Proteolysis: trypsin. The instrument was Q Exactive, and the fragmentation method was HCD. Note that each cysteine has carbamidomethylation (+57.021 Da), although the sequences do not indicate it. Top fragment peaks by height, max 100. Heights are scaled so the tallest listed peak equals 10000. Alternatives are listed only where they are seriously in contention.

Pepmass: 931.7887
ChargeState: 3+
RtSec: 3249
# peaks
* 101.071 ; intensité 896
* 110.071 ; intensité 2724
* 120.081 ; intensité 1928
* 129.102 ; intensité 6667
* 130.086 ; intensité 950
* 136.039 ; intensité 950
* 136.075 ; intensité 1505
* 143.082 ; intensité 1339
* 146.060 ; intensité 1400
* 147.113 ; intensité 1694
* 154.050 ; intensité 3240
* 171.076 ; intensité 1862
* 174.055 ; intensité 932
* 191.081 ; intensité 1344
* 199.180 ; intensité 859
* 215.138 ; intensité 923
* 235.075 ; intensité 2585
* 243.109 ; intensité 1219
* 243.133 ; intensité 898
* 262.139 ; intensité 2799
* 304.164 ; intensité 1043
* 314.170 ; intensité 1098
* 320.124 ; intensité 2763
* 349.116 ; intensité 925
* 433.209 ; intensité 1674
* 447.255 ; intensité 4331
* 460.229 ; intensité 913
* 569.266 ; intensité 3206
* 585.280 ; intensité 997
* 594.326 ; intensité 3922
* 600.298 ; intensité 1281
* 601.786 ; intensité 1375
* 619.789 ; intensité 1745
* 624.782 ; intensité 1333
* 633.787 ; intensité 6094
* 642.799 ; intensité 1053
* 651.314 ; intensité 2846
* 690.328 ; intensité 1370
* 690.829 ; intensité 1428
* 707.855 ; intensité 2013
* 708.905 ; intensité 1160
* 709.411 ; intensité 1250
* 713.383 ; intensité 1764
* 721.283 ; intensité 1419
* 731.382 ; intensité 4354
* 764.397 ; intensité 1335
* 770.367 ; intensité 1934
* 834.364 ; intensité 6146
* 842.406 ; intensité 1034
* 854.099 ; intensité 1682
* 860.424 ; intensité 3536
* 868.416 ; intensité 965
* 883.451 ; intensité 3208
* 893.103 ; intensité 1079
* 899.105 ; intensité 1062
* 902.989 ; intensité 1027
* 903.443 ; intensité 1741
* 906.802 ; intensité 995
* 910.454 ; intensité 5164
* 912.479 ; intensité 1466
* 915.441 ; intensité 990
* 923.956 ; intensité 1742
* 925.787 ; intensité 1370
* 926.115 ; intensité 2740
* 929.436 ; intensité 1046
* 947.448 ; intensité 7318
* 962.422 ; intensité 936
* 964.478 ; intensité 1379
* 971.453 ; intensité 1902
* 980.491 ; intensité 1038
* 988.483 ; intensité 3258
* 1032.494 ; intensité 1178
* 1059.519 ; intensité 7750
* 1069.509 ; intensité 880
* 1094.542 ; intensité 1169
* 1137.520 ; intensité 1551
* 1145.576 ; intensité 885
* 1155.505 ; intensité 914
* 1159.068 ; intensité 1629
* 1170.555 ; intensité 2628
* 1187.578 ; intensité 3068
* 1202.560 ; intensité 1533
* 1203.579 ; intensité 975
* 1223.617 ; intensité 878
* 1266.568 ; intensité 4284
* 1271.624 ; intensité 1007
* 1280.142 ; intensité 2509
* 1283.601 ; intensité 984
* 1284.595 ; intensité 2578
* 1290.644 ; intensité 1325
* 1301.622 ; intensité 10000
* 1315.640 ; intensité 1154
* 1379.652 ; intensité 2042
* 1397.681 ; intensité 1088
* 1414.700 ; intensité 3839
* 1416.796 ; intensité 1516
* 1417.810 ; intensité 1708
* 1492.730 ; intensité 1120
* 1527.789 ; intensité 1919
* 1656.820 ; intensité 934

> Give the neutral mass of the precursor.
The value is 2792.344 Da, the product of (m/z − 1.00728) and 3.

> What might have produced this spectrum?
SM[+15.9949]GGKEDLIW[+3.9949]ELLNQAQEHFGKDK
How sure: very likely

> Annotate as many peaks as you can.
imm(Q) 101.071, imm(H) 110.071, imm(F) 120.081, y1-H2O 129.102, y1-NH3 130.086, y1 147.113, b2-CH4SO 171.076, int EL-CO 215.138, b2 235.075, int NQ 243.109, int EL 243.133, y2 262.139, int IW[+3.9949] 304.164, int W[+3.9949]E 320.124, b4 349.116, int IW[+3.9949]E 433.209, y4 447.255, b10²⁺ 569.266, y5 594.326, b11-H2O²⁺ 624.782, b11²⁺ 633.787, y11-NH3²⁺ 642.799, y11²⁺ 651.314, b12²⁺ 690.328, b12²⁺ M+1 690.829, y12²⁺ 707.855, b7 721.283, y6 731.382, y13²⁺ 764.397, b8-CH4SO 770.367, b8 834.364, y7-H2O 842.406, y7 860.424, b9-CH4SO 883.451, b16²⁺ 903.443, p-CH4SO³⁺ 910.454, y15-NH3²⁺ 915.441, y15²⁺ 923.956, p-H2O³⁺ 925.787, p-NH3³⁺ 926.115, b9-H2O 929.436, b9 947.448, y8-NH3 971.453, y16²⁺ 980.491, y8 988.483, y9 1059.519, y18²⁺ 1094.542, b10 1137.520, y19²⁺ 1159.068, y10-NH3 1170.555, y10 1187.578, b21²⁺ 1202.560, b11 1266.568, y22-NH3²⁺ 1271.624, y22²⁺ 1280.142, y11-H2O 1283.601, y11-NH3 1284.595, y11 1301.622, b12 1379.652, y12-NH3 1397.681, y12 1414.700, b13 1492.730, y13 1527.789, y14 1656.820

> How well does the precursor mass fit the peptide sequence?
The expected m/z is 931.7886, making the error +0.1 ppm.

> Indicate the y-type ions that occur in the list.
y1, y2, y4, y5, y6, y7, y8, y9, y10, y11, y12, y13, y14, y15, y16, y18, y19 and y22.